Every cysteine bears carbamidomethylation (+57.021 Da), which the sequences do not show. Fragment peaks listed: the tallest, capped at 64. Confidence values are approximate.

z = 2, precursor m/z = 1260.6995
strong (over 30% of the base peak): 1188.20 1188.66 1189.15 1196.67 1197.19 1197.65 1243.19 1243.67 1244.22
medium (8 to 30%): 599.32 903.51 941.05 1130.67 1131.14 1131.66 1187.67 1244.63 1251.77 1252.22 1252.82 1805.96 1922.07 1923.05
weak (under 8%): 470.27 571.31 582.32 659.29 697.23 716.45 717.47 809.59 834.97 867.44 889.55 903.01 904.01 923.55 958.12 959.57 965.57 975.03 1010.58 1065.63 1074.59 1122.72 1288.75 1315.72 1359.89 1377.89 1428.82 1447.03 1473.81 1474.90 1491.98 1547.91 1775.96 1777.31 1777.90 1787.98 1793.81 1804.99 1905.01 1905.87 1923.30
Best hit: RAIEEPLRQIVANAGGEGSVVLNK [90%]
Molecular formula: C108H186N34O35
Calculated mass: 2519.3820 Da
Error: +1.0 ppm
Bonds covered: 9 of 23
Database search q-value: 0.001
Source protein: Chaperonin GroEL (groEL, A0A1E7YW66)
Location: 445-468
Organism: Acidithiobacillus caldus
Assigned peaks: y6 at 659.29, y7 at 716.45, y10 at 959.57, y19 at 1922.07, b4 at 470.27, b5 at 599.32, b7 at 809.59, b8 at 965.57, b17 at 1804.99, b22 2+ at 1130.67, b23 2+ at 1187.67, y19-NH3 at 1905.01, b5-NH3 at 582.32, b10-H2O at 1188.66, b11-NH3 at 1288.75, b12-NH3 at 1359.89, b13-NH3 at 1473.81, b17-NH3 at 1787.98, a5 at 571.31, a9 at 1065.63, prec-H2O 2+ at 1251.77, y7 isotope at 717.47, b13-NH3 isotope at 1474.90, y19-NH3 isotope at 1905.87, y19 isotope at 1923.05

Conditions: Taxonomy: Acidithiobacillus caldus. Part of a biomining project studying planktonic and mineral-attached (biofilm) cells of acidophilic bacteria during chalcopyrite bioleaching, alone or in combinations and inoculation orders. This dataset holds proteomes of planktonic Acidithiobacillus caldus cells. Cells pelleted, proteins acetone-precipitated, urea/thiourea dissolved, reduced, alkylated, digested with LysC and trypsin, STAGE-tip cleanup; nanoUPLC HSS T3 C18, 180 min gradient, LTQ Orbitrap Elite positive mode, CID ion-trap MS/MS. Experimental condition: material: planktonic cells. The sample was digested using trypsin. Acquisition was done on LTQ Orbitrap Elite. Fragment m/z values are accurate only to about 0.5.